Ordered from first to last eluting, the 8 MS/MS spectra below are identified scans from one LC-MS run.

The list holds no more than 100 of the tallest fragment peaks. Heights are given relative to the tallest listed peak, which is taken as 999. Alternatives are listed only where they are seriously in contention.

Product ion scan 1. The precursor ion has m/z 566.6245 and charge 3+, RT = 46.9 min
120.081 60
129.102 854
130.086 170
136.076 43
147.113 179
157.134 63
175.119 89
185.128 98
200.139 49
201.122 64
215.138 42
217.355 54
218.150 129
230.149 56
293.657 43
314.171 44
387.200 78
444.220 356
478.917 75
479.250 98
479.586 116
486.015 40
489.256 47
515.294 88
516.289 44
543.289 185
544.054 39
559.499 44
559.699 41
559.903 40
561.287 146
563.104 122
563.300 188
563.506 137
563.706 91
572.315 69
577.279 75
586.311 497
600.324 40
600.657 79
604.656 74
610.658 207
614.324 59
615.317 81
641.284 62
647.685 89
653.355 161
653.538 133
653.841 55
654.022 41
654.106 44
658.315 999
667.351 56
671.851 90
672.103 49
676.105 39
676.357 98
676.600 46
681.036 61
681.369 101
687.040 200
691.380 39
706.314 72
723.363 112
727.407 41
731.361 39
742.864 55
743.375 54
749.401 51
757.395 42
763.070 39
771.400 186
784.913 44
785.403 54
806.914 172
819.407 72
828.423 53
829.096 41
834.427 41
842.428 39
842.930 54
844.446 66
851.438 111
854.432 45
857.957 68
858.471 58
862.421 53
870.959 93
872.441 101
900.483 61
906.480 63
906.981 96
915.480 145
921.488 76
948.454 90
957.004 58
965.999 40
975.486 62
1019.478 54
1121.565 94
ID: KFETAPGMIHPGAWR (confidence 0.90)
Chemical formula: C78H116N22O19S
Precursor error: +0.5 ppm
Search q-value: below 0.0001
Source protein: Isoform 5 of Ubiquitin-associated protein 2-like (Ubap2l, Q80X50-5)
Organism: Mus musculus
Residues whose order the peaks leave open: K1-A5, P6-G7, G12-W14
Peak annotations: 175.119 -> y1, 489.256 -> y4, 586.311 -> y5, 293.657 -> y5^2, 723.363 -> y6, 1121.565 -> y10, 561.287 -> y10^2, 731.361 -> b7, 862.421 -> b8, 975.486 -> b9, 387.200 -> b3-H2O, 479.250 -> b9-H2O^2, 120.081 -> immonium F

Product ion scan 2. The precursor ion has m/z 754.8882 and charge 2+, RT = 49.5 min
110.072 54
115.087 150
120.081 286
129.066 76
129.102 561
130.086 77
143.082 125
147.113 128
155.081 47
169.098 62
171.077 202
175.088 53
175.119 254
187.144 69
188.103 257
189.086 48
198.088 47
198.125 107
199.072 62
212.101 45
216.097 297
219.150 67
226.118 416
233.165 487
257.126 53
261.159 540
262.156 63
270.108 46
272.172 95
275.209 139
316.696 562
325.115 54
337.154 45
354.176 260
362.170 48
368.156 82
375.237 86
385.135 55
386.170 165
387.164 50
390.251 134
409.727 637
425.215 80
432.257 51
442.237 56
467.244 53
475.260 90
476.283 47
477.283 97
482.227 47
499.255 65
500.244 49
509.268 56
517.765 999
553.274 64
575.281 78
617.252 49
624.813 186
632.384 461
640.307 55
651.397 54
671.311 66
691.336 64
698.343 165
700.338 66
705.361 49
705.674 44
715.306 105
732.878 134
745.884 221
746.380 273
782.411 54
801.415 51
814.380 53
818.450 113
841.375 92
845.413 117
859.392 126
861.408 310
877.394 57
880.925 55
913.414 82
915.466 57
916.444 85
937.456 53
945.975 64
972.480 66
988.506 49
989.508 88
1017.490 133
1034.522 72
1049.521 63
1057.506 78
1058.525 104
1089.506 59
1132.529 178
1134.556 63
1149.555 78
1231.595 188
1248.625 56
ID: LFVDTDADTRLSR (confidence 0.99)
Chemical formula: C64H105N19O23
Precursor error: -0.8 ppm
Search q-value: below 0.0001
Source protein: Uridine-cytidine kinase 2 (Uck2, Q99PM9)
Organism: Mus musculus
Residues whose order the peaks leave open: A7-D8, T9-R10
Peak annotations: 175.119 -> y1, 262.156 -> y2, 375.237 -> y3, 632.384 -> y5, 818.450 -> y7, 409.727 -> y7^2, 467.244 -> y8^2, 1034.522 -> y9, 517.765 -> y9^2, 1149.555 -> y10, 575.281 -> y10^2, 1248.625 -> y11, 624.813 -> y11^2, 698.343 -> y12^2, 261.159 -> b2, 475.260 -> b4, 691.336 -> b6, 877.394 -> b8, 1134.556 -> b10, 801.415 -> y7-NH3, 915.466 -> y8-H2O, 916.444 -> y8-NH3, 1017.490 -> y9-NH3, 1132.529 -> y10-NH3, 1231.595 -> y11-NH3, 859.392 -> b8-H2O, 233.165 -> a2, 745.884 -> precursor-H2O^2, 746.380 -> precursor-NH3^2, 362.170 -> FVD internal, 120.081 -> immonium F

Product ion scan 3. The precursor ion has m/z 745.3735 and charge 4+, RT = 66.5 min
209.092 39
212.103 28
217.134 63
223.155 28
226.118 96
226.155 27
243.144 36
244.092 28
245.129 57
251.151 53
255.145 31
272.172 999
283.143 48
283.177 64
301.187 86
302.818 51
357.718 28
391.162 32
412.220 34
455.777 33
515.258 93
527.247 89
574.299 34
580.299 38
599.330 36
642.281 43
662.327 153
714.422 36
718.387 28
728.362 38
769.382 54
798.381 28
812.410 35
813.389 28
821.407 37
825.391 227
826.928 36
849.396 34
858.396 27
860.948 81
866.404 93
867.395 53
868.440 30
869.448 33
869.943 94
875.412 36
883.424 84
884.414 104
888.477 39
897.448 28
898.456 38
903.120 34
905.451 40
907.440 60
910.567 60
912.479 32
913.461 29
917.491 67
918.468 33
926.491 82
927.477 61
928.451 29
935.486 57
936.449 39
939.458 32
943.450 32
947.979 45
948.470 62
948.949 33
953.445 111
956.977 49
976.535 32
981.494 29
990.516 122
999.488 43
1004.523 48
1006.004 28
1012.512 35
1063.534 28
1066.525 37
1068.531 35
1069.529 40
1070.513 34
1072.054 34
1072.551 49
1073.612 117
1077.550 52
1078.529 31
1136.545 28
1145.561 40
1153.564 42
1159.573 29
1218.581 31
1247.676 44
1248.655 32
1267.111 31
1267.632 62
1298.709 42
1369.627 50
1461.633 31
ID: SSPFLTRVPVYPQHSESIQYFQDPR (confidence 0.90)
Chemical formula: C136H200N36O40
Precursor error: -2.5 ppm
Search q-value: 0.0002
Source protein: Roquin-2 (Rc3h2, P0C090)
Organism: Mus musculus
Residues whose order the peaks leave open: P3-V8, P9-Y11, P12-H14, S15-E16, Q22-D23, P24-R25
Peak annotations: 272.172 -> y2, 515.258 -> y4, 662.327 -> y5, 825.391 -> y6, 953.445 -> y7, 1066.525 -> y8, 1153.564 -> y9, 1369.627 -> y11, 866.404 -> y14^2, 935.486 -> y23^3, 888.477 -> b8, 1247.676 -> b11, 913.461 -> b16^2, 956.977 -> b17^2, 1077.550 -> b19^2, 903.120 -> b23^3, 255.145 -> y2-NH3, 1136.545 -> y9-NH3, 947.979 -> b17-H2O^2, 948.470 -> b17-NH3^2, 1004.523 -> b18-H2O^2, 1068.531 -> b19-H2O^2, 391.162 -> FQD internal

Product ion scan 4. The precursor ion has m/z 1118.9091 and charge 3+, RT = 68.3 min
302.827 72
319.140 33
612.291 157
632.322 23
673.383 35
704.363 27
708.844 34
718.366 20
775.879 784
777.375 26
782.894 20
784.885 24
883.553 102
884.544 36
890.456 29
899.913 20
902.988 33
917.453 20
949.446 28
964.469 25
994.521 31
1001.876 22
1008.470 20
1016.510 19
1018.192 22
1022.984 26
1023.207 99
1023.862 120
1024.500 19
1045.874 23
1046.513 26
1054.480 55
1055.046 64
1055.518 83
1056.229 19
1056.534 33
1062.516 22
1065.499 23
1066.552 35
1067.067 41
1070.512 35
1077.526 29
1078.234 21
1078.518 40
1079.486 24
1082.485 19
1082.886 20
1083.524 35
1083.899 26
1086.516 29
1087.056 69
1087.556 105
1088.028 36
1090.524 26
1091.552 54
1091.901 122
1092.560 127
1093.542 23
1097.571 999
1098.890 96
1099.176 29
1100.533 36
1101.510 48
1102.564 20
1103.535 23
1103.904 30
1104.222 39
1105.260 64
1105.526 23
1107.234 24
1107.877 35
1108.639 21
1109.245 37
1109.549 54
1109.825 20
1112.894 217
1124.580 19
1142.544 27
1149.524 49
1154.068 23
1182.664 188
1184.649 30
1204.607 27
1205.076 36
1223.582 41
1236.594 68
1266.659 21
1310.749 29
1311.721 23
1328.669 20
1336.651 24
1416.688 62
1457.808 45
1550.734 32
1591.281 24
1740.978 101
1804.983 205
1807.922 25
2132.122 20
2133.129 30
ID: ASEPAGGPRREDIVDTM[+15.9949]VFKPSDVLLVHFR (confidence 0.90)
Chemical formula: C148H236N42O45S
Precursor error: -4.0 ppm
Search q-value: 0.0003
Source protein: Ataxin-2-like protein (Atxn2l, Q7TQH0)
Organism: Mus musculus
Residues whose order the peaks leave open: A1-E3, P4-R9, R10-D12, T16-M17, P21-D23, V24-R30
Peak annotations: 883.553 -> y7, 1182.664 -> y10, 1310.749 -> y11, 1457.808 -> y12, 1804.983 -> y15, 902.988 -> y15^2, 2132.122 -> y18, 1266.659 -> y21^2, 1023.207 -> y27^3, 1223.582 -> b12, 612.291 -> b12^2, 1336.651 -> b13, 718.366 -> b14^2, 1550.734 -> b15, 775.879 -> b15^2, 899.913 -> b17^2, 949.446 -> b18^2, 1022.984 -> b19^2, 1087.056 -> b20^2, 1236.594 -> b23^2, 1740.978 -> y15-CH4SO, 1090.524 -> b11-H2O, 1078.518 -> b20-NH3^2, 1097.571 -> precursor-CH4SO^3, 1112.894 -> precursor-H2O^3, 1087.556 -> b20^2 13C, 2133.129 -> y18 13C

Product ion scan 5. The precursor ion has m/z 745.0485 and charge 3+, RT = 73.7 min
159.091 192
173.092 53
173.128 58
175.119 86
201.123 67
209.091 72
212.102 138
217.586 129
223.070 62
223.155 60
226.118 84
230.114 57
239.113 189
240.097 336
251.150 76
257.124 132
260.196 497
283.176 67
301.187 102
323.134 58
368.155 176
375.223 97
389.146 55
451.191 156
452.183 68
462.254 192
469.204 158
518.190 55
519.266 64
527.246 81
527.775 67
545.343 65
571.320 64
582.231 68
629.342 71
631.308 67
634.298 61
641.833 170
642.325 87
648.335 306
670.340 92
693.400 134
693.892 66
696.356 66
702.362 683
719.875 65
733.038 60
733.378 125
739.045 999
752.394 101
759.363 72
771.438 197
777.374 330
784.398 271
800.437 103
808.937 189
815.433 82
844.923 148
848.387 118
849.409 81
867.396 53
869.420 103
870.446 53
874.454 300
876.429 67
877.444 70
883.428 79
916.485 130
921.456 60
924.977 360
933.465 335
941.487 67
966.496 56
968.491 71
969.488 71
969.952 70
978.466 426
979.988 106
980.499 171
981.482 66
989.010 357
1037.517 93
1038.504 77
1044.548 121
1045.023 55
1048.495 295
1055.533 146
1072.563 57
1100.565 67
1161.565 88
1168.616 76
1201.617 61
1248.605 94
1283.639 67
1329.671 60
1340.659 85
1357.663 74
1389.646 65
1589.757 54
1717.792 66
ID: QQQTMLRVSIDGVEWSDIK (confidence 0.99)
Chemical formula: C96H157N27O32S
Precursor error: +1.3 ppm
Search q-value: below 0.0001
Source protein: Phosphofurin acidic cluster sorting protein 1 (Pacs1, Q8K212)
Organism: Mus musculus
Residues whose order the peaks leave open: R7-V8, G12-V13, I18-K19
Peak annotations: 260.196 -> y2, 375.223 -> y3, 462.254 -> y4, 648.335 -> y5, 777.374 -> y6, 933.465 -> y8, 1048.495 -> y9, 1161.565 -> y10, 1248.605 -> y11, 752.394 -> y13^2, 808.937 -> y14^2, 874.454 -> y15^2, 924.977 -> y16^2, 989.010 -> y17^2, 702.362 -> y18^3, 257.124 -> b2, 1072.563 -> b9, 631.308 -> y5-NH3, 759.363 -> y6-H2O, 1329.671 -> y12-H2O, 979.988 -> y17-H2O^2, 980.499 -> y17-NH3^2, 239.113 -> b2-H2O, 240.097 -> b2-NH3, 368.155 -> b3-NH3, 469.204 -> b4-NH3, 869.420 -> b7-NH3, 968.491 -> b8-NH3, 1055.533 -> b9-NH3, 527.775 -> b9-H2O^2, 1168.616 -> b10-NH3, 1283.639 -> b11-NH3, 641.833 -> b11-H2O^2, 642.325 -> b11-NH3^2, 1340.659 -> b12-NH3, 670.340 -> b12-H2O^2, 719.875 -> b13-H2O^2, 784.398 -> b14-H2O^2, 877.444 -> b15-H2O^2, 921.456 -> b16-NH3^2, 978.466 -> b17-H2O^2, 739.045 -> precursor-H2O^3, 173.128 -> SI-CO internal, 201.123 -> SI internal, 212.102 -> QT-H2O internal, 230.114 -> QT internal, 389.146 -> WSD internal, 518.190 -> EWSD internal, 159.091 -> immonium W, 969.488 -> b8-NH3 13C

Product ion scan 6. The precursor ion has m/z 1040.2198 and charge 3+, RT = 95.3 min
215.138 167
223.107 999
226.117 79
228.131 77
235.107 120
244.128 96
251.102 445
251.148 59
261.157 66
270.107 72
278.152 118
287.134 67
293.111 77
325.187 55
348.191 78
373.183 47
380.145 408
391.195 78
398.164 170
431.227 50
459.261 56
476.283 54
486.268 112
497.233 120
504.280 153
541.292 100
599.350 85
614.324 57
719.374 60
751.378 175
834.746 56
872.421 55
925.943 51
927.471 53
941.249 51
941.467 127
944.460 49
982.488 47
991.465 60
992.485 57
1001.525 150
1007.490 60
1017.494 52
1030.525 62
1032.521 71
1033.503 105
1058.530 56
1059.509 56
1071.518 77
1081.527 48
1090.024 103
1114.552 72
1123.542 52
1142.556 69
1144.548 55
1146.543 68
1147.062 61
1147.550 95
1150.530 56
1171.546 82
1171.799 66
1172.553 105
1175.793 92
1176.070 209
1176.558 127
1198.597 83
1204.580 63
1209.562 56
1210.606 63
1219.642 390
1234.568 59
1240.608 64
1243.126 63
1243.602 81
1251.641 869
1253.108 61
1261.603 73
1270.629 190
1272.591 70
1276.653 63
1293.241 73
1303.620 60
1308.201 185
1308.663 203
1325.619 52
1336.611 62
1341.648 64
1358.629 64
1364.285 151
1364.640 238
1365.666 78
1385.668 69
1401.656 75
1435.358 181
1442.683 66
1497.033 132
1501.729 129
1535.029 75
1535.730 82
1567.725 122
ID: TAAFLLPILSQIYADGPGEALRAM[+15.9949]KENGR (confidence 0.90)
Chemical formula: C138H224N38O42S
Precursor error: +3.0 ppm
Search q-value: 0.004
Source protein: ATP-dependent RNA helicase DDX3X (Ddx3x, Q62167)
Organism: Mus musculus
Residues whose order the peaks leave open: T1-A3, P7-L9, S10-Q11, Y13-D15, G16-R29
Peak annotations: 1501.729 -> y14, 751.378 -> y14^2, 925.943 -> y17^2, 982.488 -> y18^2, 1090.024 -> y20^2, 1251.641 -> y23^2, 1308.201 -> y24^2, 244.128 -> b3, 391.195 -> b4, 504.280 -> b5, 719.374 -> y14-CH4SO^2, 1081.527 -> y20-NH3^2, 1219.642 -> y23-CH4SO^2, 1243.126 -> y23-NH3^2, 226.117 -> b3-H2O, 373.183 -> b4-H2O, 486.268 -> b5-H2O, 599.350 -> b6-H2O, 476.283 -> a5, 270.107 -> DGP internal, 348.191 -> IYA internal

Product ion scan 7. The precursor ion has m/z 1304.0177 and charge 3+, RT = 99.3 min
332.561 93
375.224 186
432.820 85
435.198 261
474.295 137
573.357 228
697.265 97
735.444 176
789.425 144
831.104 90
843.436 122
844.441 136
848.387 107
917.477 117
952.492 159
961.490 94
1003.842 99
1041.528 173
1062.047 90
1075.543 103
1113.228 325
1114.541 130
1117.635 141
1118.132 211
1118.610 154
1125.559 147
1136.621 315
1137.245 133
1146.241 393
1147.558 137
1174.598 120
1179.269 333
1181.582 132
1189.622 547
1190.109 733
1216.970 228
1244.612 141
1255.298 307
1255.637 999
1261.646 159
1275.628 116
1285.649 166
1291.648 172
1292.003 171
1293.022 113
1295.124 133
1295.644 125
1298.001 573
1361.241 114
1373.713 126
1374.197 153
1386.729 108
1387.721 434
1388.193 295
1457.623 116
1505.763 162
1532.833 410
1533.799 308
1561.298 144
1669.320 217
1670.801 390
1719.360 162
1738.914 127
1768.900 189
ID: RYDREFLLGFQFIFASMQKPEGLPHITDVVLDK (confidence 0.90)
Chemical formula: C182H277N45O49S
Precursor error: +0.6 ppm
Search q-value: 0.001
Source protein: Eukaryotic translation initiation factor 4 gamma 1 (Eif4g1, Q6NZJ6)
Organism: Mus musculus
Residues whose order the peaks leave open: R1-D3, R4-I13, F14-A15, S16-Q18, P20-L23, P24-I26, T27-D28, L31-K33
Peak annotations: 375.224 -> y3, 474.295 -> y4, 573.357 -> y5, 789.425 -> y7, 1136.621 -> y10, 1532.833 -> y14, 435.198 -> b3, 843.436 -> b13^2, 952.492 -> b15^2, 1125.559 -> b18^2, 1189.622 -> b19^2, 1387.721 -> b23^2, 1561.298 -> b26^2, 1669.320 -> b28^2, 1118.610 -> y10-H2O, 1298.001 -> precursor-H2O^3

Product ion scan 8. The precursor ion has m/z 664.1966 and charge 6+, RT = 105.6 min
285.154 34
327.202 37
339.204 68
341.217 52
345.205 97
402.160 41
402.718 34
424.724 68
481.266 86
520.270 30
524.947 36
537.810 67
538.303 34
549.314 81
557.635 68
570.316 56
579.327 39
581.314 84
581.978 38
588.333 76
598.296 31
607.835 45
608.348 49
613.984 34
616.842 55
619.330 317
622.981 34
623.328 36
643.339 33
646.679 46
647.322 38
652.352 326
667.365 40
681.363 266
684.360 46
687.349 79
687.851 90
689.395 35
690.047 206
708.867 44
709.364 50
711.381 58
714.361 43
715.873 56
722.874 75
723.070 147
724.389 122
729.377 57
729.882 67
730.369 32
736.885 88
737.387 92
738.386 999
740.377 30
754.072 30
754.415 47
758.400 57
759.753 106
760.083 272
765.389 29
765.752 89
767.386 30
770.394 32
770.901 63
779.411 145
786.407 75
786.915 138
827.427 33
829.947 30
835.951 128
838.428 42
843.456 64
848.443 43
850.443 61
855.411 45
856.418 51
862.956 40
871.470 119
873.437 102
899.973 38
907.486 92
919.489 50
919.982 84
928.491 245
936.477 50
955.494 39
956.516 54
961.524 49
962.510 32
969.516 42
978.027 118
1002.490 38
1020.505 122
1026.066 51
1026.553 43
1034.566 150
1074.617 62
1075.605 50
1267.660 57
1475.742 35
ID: HAFEIIHLLTGENPLQVLVNAIINSGPREDSTRIGR (confidence 0.99)
Chemical formula: C175H287N53O53
Precursor error: -0.8 ppm
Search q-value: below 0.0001
Source protein: Small ribosomal subunit protein uS7 (Rps5, P97461)
Organism: Mus musculus
Residues whose order the peaks leave open: H1-I5, N24-E29, S31-R36
Peak annotations: 345.205 -> y6^2, 402.718 -> y7^2, 722.874 -> y13^2, 779.411 -> y14^2, 835.951 -> y15^2, 557.635 -> y15^3, 871.470 -> y16^2, 581.314 -> y16^3, 928.491 -> y17^2, 619.330 -> y17^3, 978.027 -> y18^2, 652.352 -> y18^3, 1034.566 -> y19^2, 690.047 -> y19^3, 723.070 -> y20^3, 765.752 -> y21^3, 969.516 -> y27^3, 598.296 -> b5, 711.381 -> b6, 848.443 -> b7, 424.724 -> b7^2, 961.524 -> b8, 481.266 -> b8^2, 1074.617 -> b9, 537.810 -> b9^2, 588.333 -> b10^2, 616.842 -> b11^2, 681.363 -> b12^2, 738.386 -> b13^2, 786.915 -> b14^2, 524.947 -> b14^3, 843.456 -> b15^2, 907.486 -> b16^2, 714.361 -> y13-NH3^2, 770.394 -> y14-H2O^2, 770.901 -> y14-NH3^2, 827.427 -> y15-NH3^2, 862.956 -> y16-NH3^2, 919.489 -> y17-H2O^2, 919.982 -> y17-NH3^2, 1026.066 -> y19-NH3^2, 579.327 -> b10-H2O^2, 607.835 -> b11-H2O^2, 729.377 -> b13-H2O^2, 729.882 -> b13-NH3^2, 285.154 -> VNA internal, 327.202 -> LVN internal, 339.204 -> PLQ internal, 341.217 -> LQV internal, 402.160 -> TGEN internal

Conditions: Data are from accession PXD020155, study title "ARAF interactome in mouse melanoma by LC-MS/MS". The sample analysed here came from Mus musculus. NP40 lysis; anti-ARAF immunoprecipitation with protein-A magnetic beads; on-bead trypsin/LysC digestion; C18 StageTip desalting; nanoLC on a 50 cm C18 column; Q Exactive HF-X, data-dependent top-20 HCD, label-free. Experimental condition: strain: NRAS-mutated mouse melanoma cells; material: cultured melanoma cells; medium: HAM F-12 with 10% fetal bovine serum; extract: anti-ARAF immunoprecipitation, on-bead tryptic digest. The peptides result from digestion with trypsin. Setup: Q Exactive HF-X, HCD.